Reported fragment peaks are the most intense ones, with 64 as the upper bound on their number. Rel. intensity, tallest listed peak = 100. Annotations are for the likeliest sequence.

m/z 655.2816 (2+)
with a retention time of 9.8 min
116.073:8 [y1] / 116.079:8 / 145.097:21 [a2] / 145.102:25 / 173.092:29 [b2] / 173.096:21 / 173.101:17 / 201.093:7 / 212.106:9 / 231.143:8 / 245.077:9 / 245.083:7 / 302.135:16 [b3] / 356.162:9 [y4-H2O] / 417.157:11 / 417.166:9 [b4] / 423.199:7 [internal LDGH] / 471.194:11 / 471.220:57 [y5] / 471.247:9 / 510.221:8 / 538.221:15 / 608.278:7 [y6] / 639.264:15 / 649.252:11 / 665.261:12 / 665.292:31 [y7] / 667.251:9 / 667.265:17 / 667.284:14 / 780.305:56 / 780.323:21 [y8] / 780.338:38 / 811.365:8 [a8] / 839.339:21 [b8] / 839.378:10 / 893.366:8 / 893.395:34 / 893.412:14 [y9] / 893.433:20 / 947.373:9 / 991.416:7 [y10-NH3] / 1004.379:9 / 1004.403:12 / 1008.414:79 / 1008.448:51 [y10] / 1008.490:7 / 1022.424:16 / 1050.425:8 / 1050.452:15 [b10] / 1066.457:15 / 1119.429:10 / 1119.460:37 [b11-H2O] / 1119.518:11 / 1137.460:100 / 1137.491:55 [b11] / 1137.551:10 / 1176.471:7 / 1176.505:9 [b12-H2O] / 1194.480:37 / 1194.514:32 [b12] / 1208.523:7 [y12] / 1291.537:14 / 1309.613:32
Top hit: TAEDLDGHPNSGP
Posterior probability: 99%
PTMs: none | Theoretical neutral mass: 1308.5582 Da | Precursor mass error: -7.3 ppm | Explained intensity: 38% | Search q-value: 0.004 | Protein: Desmoglein-2 (DSG2, Q14126) | Residues: 516-528 | Order taken from the database: P9-N10

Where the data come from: The material is from Homo sapiens. There was no protease digestion in this experiment. The data come from TripleTOF 5600.